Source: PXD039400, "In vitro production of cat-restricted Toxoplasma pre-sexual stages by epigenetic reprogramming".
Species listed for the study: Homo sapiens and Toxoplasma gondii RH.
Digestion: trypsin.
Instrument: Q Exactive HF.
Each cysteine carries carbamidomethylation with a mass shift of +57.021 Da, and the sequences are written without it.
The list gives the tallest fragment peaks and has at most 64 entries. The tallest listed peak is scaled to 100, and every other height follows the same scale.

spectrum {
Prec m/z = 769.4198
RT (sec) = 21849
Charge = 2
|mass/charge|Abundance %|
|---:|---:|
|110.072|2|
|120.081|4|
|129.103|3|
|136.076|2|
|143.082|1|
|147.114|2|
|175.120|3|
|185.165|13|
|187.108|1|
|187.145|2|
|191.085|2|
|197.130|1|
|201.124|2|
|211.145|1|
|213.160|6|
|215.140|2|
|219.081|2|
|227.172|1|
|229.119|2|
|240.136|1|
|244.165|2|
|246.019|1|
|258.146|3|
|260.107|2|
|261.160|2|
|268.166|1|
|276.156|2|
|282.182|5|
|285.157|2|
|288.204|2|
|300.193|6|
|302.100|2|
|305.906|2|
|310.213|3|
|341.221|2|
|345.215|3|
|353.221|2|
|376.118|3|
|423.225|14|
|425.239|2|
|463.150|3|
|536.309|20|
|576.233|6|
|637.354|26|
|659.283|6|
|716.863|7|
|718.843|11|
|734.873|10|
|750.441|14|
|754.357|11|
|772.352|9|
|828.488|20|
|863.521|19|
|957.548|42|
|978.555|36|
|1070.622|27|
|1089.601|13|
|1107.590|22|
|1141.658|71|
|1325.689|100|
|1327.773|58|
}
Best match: VLSMEDLLTLFEK
Probability correct: 90%
Formula: C70H116N14O22S
Intensity explained: 33%
Protein: threonine--tRNA ligase (BN1205_007520, B9Q2S1)
Neutral mass: 1536.825 Da
Fragment assignments: F immonium (120.081), y_1-18 (129.103), y_1 (147.114), a_2 (185.165), LT-28 internal (187.145), SM-28 internal (191.085), LT-18 internal (197.130), LS internal (201.124), b_2 (213.160), LT internal (215.140), SM internal (219.081), DL internal (229.119), y_2-18 (258.146), LF internal (261.160), y_2 (276.156), b_3-18 (282.182), b_3 (300.193), MED internal (376.118), y_3 (423.225), SMED internal (463.150), y_4 (536.309), y_5 (637.354), y_6 (750.441), y_7 (863.521), y_8 (978.555), y_9 (1107.590)